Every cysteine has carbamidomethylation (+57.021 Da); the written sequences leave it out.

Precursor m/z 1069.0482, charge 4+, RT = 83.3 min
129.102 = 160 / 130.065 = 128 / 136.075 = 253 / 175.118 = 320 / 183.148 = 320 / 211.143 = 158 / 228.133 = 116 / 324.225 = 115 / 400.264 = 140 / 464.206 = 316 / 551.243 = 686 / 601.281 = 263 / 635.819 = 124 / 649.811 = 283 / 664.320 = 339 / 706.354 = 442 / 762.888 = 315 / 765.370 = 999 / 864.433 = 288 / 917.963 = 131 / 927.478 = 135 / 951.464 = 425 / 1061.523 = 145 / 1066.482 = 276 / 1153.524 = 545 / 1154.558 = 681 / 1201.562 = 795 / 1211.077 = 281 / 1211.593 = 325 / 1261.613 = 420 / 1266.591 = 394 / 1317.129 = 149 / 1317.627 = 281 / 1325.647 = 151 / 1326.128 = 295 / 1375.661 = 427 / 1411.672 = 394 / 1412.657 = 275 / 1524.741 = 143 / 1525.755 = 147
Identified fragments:
ion	m/z
imm(Y)	136.08
y1	175.12
int(PI-CO)	183.15
int(PI)	211.14
int(VQ)	228.13
int(PIL)	324.23
y4	464.21
y5	551.24
b11++	601.28
b12++	649.81
y6	664.32
b13++	706.35
b14++	762.89
y7	765.37
y8	864.43
b17-H2O++	917.96
y9	951.46
y19++	1061.52
y10	1066.48
y11	1153.52
y20++	1154.56
b11	1201.56
y21++	1211.08
y22++	1261.61
y12	1266.59
y23-NH3++	1317.13
y23-NH3++ isotope	1317.63
y23++	1325.65
b13	1411.67
Ranking: {"LAIIHCAGYSDPILVQTLWQDIIEKELSDSVTLSSSDR": "high"}
Formula: C188H302N48O63S
Monoisotopic mass: 4272.1624 Da
Share of listed intensity explained: 82%
Cleavages seen: 19 of 37
Taxon: Homo sapiens
Order not fixed by the main ion series: L1-D11, Q20-E26, S35-D37

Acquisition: The analysed material came from Homo sapiens. Conditions of this sample: material: ejaculated spermatozoa. The proteins were cleaved with trypsin. The data were collected using HCD fragmentation.